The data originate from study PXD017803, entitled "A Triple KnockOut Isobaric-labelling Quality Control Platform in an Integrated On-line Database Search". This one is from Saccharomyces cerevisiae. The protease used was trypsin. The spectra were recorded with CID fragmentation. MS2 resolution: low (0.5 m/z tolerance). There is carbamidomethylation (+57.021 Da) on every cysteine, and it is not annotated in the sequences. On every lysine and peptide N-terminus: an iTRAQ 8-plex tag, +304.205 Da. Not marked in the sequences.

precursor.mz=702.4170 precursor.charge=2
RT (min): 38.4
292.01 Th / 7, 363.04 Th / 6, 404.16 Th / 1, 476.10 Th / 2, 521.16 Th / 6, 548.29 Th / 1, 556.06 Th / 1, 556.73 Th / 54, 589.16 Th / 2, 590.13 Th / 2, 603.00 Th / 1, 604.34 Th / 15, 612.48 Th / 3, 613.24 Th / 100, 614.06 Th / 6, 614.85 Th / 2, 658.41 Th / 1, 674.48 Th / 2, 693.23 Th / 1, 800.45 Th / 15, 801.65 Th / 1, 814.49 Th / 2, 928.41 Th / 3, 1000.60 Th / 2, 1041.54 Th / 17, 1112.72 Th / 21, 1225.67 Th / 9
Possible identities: {"VSIPLNIAIC": "99%"}
Calculated monoisotopic mass: 1402.8161 Da
Precursor error: +2.4 ppm
Source protein: Peptidyl-prolyl cis-trans isomerase CPR6 (CPR6, P53691)
Taxon: Saccharomyces cerevisiae
Measured neutral mass: 1402.819 Da
Specificity: one end was not made by the enzyme
Order not fixed by the main ion series: S2-I3, P4-L5
Fragment matches:
292.01 Th / 7 = y2, 363.04 Th / 6 = y3, 404.16 Th / 1 = b1, 476.10 Th / 2 = y4, 521.16 Th / 6 = unknown, 548.29 Th / 1 = unknown, 556.06 Th / 1 = unknown, 556.73 Th / 54 = unknown, 589.16 Th / 2 = unknown, 590.13 Th / 2 = unknown, 603.00 Th / 1 = unknown, 604.34 Th / 15 = b3, 612.48 Th / 3 = unknown, 613.24 Th / 100 = unknown, 614.06 Th / 6 = unknown, 614.85 Th / 2 = unknown, 658.41 Th / 1 = unknown, 674.48 Th / 2 = unknown, 693.23 Th / 1 = unknown, 800.45 Th / 15 = y7, 801.65 Th / 1 = unknown, 814.49 Th / 2 = b5, 928.41 Th / 3 = b6, 1000.60 Th / 2 = unknown, 1041.54 Th / 17 = b7, 1112.72 Th / 21 = b8, 1225.67 Th / 9 = b9